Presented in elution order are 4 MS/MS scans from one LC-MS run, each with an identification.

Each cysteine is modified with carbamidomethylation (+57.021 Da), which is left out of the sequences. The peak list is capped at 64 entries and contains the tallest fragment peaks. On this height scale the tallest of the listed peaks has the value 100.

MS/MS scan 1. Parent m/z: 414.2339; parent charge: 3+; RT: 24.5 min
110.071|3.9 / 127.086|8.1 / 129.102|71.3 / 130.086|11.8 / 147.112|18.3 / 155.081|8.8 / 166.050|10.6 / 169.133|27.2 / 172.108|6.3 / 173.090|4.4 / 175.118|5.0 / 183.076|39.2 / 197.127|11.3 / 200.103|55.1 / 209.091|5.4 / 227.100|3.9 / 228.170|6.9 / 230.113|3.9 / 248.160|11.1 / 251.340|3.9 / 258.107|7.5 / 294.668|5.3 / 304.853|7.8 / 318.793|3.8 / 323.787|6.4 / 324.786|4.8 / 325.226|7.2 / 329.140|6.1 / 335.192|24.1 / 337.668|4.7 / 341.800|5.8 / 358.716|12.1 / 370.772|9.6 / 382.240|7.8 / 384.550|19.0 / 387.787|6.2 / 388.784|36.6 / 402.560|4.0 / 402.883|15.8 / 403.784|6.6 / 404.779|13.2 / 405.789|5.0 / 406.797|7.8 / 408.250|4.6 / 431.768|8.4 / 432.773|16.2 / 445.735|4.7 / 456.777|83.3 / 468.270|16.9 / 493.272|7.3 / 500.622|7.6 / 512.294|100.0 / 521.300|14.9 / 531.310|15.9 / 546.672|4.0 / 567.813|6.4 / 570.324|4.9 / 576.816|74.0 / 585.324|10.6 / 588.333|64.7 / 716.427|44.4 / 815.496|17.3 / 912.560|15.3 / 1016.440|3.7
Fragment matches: 147.112 -> y1, 248.160 -> y2, 335.192 -> y3, 531.310 -> y5, 588.333 -> y6, 294.668 -> y6 2+, 716.427 -> y7, 358.716 -> y7 2+, 815.496 -> y8, 408.250 -> y8 2+, 912.560 -> y9, 456.777 -> y9 2+, 304.853 -> y9 3+, 521.300 -> y10 2+, 585.324 -> y11 2+, 200.103 -> b2, 329.140 -> b3, 129.102 -> y1-H2O, 130.086 -> y1-NH3, 570.324 -> y6-H2O, 512.294 -> y10-H2O 2+, 576.816 -> y11-NH3 2+, 183.076 -> b2-NH3, 172.108 -> a2, 127.086 -> GP-CO internal, 155.081 -> GP internal, 169.133 -> PV-CO internal, 197.127 -> PV internal, 209.091 -> EP-H2O internal, 227.100 -> EP internal, 228.170 -> VK internal, 230.113 -> QE-CO internal, 258.107 -> QE internal
What it could be:
- AQEPVKGPVSTK, 99%
Mods: none; Chemical formula: C54H93N15O18; Error: -2.0 ppm; Intensity explained: 75%; Cleavages seen: 10 of 11; Source protein: Elafin (PI3, P19957)

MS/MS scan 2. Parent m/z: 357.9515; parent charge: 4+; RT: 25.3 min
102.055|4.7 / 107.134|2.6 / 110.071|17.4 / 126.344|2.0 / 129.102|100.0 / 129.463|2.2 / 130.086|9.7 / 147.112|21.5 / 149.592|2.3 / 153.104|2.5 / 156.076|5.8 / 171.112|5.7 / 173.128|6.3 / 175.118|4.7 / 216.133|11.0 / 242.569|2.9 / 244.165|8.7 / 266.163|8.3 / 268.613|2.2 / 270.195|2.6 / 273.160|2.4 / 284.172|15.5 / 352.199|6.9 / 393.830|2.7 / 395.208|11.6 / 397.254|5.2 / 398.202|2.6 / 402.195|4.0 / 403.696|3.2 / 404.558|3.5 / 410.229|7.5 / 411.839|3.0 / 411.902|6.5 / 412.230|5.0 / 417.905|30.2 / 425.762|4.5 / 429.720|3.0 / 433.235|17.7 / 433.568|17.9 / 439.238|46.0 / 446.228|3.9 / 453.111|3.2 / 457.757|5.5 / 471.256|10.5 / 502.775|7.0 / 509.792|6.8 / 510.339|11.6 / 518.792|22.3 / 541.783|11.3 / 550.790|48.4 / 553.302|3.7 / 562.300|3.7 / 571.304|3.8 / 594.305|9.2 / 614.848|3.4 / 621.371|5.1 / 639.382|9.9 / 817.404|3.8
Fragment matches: 147.112 -> y1, 284.172 -> y2, 397.254 -> y3, 510.339 -> y4, 639.382 -> y5, 457.757 -> y7 2+, 550.790 -> y9 2+, 410.229 -> y10 3+, 439.238 -> y11 3+, 129.102 -> y1-H2O, 130.086 -> y1-NH3, 266.163 -> y2-H2O, 621.371 -> y5-H2O, 425.762 -> y7-CH4SO 2+, 518.792 -> y9-CH4SO 2+, 541.783 -> y9-H2O 2+, 173.128 -> a2, 402.195 -> SKGE internal, 102.055 -> Imm-E, 110.071 -> Imm-H
What it could be:
- LSKGEM(+15.99)KELLHK, 99%
Mods: oxidation on M6; Chemical formula: C62H109N17O19S; Error: -2.6 ppm; Intensity explained: 61%; Cleavages seen: 9 of 11; Source protein: Protein S100-A2 (S100A2, P29034)

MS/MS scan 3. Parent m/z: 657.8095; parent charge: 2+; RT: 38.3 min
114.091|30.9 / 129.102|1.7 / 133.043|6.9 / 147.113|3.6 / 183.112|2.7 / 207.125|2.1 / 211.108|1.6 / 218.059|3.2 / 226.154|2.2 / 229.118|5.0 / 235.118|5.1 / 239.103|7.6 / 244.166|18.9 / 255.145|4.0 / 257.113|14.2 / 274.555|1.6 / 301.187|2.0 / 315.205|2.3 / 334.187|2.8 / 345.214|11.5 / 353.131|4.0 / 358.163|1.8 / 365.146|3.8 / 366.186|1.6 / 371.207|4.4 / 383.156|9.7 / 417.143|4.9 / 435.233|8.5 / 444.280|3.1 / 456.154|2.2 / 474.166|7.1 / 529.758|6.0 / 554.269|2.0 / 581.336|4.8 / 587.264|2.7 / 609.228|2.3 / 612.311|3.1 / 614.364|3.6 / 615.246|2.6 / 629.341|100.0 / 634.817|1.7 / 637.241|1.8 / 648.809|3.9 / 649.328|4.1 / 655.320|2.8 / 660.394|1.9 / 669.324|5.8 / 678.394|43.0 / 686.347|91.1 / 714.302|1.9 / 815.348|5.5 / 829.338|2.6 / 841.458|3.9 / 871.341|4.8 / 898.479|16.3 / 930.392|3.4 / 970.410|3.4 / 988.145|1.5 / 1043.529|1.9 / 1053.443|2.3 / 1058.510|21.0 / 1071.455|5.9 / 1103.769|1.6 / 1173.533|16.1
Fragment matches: 147.113 -> y1, 244.166 -> y2, 345.214 -> y3, 444.280 -> y4, 581.336 -> y5, 678.394 -> y6, 841.458 -> y7, 898.479 -> y8, 1058.510 -> y9, 529.758 -> y9 2+, 1173.533 -> y10, 257.113 -> b2, 417.143 -> b3, 474.166 -> b4, 871.341 -> b7, 970.410 -> b8, 1071.455 -> b9, 129.102 -> y1-H2O, 226.154 -> y2-H2O, 239.103 -> b2-H2O, 456.154 -> b4-H2O, 1053.443 -> b9-H2O, 114.091 -> a1, 229.118 -> a2, 648.809 -> precursor-H2O 2+, 207.125 -> PH-CO internal, 218.059 -> CG internal, 235.118 -> PH internal, 334.187 -> PHV internal, 435.233 -> PHVT internal, 133.043 -> Imm-C(cam)
What it could be:
- (+42.01)-VDCGYPHVTPK, 99%
Mods: acetylation on the N-terminus; Chemical formula: C58H87N15O18S; Error: -2.3 ppm; Intensity explained: 49%; Cleavages seen: 10 of 10; Source protein: Trefoil factor 3 (TFF3, Q07654)

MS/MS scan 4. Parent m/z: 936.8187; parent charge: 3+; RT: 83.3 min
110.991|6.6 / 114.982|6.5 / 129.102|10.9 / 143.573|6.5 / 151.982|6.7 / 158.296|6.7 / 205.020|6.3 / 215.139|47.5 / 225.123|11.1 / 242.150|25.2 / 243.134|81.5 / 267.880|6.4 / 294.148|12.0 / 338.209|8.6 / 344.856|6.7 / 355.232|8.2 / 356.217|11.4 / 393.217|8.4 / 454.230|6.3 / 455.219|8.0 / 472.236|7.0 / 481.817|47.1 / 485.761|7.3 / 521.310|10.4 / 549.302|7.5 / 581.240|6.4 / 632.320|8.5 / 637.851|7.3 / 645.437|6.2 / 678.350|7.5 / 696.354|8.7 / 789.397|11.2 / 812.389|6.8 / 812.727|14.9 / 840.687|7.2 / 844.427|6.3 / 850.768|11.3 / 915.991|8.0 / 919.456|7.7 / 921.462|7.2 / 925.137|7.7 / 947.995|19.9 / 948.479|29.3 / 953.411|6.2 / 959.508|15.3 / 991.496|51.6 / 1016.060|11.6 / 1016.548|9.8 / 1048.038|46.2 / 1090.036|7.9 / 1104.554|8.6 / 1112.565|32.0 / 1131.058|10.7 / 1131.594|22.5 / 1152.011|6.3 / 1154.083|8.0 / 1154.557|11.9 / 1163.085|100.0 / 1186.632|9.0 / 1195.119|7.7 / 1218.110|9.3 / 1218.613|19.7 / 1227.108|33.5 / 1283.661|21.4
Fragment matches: 294.148 -> y2, 393.217 -> y3, 521.310 -> y4, 921.462 -> y8, 696.354 -> y12 2+, 789.397 -> y14 2+, 919.456 -> y16 2+, 947.995 -> y17 2+, 991.496 -> y18 2+, 1048.038 -> y19 2+, 1112.565 -> y20 2+, 1163.085 -> y21 2+, 1227.108 -> y22 2+, 1283.661 -> y23 2+, 243.134 -> b2, 356.217 -> b3, 129.102 -> y1-H2O, 1154.083 -> y21-H2O 2+, 1154.557 -> y21-NH3 2+, 1195.119 -> y22-CH4SO 2+, 1218.110 -> y22-H2O 2+, 1218.613 -> y22-NH3 2+, 225.123 -> b2-H2O, 338.209 -> b3-H2O, 215.139 -> a2, 242.150 -> LQ internal, 355.232 -> LLQ internal, 472.236 -> LQTE internal
What it could be:
- ELLQTELSGFLDAQKDVDAVDKVM(+15.99)K, 99%
Mods: oxidation on M24; Chemical formula: C122H202N30O43S; Error: +2.8 ppm; Intensity explained: 64%; Cleavages seen: 14 of 24; Source protein: Protein S100-A1 (S100A1, P23297)

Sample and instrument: Derived from Homo sapiens. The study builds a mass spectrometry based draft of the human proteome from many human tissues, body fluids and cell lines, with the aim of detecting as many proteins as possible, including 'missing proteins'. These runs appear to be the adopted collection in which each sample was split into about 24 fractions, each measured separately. Cleaved with trypsin. The peptide ions were fragmented by HCD.